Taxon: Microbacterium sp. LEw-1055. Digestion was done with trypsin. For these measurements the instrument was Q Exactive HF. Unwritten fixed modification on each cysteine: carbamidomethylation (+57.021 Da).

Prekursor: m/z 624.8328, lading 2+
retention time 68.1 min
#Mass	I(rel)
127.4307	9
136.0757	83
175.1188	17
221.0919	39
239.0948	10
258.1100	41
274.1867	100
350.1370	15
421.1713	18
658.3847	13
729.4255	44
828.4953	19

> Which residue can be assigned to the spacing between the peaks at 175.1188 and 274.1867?
It works out to 99.0679, which fits valine (V) (residue mass 99.0684).

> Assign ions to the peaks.
274.1867,y2
136.0757,imm(Y)
729.4255,y7
258.1100,internal GEA
221.0919,b2
828.4953,y8
421.1713,b4
175.1188,y1
350.1370,b3
658.3847,y6

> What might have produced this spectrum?
YGEAVAVGLDVR (99%)